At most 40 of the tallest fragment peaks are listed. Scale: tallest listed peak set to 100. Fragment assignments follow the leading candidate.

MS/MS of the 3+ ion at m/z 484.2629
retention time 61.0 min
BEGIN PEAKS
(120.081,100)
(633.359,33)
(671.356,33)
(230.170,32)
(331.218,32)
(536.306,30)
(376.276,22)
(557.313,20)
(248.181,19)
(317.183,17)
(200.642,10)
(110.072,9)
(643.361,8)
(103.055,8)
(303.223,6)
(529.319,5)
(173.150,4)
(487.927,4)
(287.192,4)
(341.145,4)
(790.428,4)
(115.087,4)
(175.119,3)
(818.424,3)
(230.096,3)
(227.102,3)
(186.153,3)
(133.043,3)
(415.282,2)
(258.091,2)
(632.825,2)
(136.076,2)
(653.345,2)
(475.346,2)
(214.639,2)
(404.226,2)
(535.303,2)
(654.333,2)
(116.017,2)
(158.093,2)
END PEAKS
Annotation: 376.276 = y(1); 536.306 = y(2); 633.359 = y(3); 317.183 = y(3)^2; 331.218 = b(1); 557.313 = b(3); 671.356 = b(4); 818.424 = b(5); 653.345 = b(4)-18; 654.333 = b(4)-17; 303.223 = a(1); 529.319 = a(3); 643.361 = a(4); 790.428 = a(5); 227.102 = internal PE; 230.096 = internal PC[+57.0215]-28; 258.091 = internal PC[+57.0215]; 341.145 = internal PEN; 120.081 = imm F; 133.043 = imm C(cam); 230.170 = whole tag
Candidate: [+229.1629]-TPENFPC[+57.0215]K[+229.1629], probability 99%
PTMs: a TMT 6/10/11-plex tag on the N-terminus, carbamidomethylation on C7 and a TMT 6/10/11-plex tag on K8
Precursor mass error: -1.6 ppm
Intensity explained: 81%
Observed mass: 1449.767 Da

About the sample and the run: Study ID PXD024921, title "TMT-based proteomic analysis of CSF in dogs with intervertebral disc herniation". The sample originates from Canis lupus familiaris. The study profiles cerebrospinal fluid proteins in dogs with intervertebral disc herniation and in healthy control dogs, to find disease-related proteins and pathways. Nine affected and six healthy dogs were labelled with TMT 10-plex across two multiplexed experiments, each including a pooled internal standard. Metabolomics was done separately. Sample details: material: cerebrospinal fluid; multiplexed groups: intervertebral disc herniation and healthy control, with pooled internal standard. Cleaved with trypsin. Data were collected on Q Exactive Plus.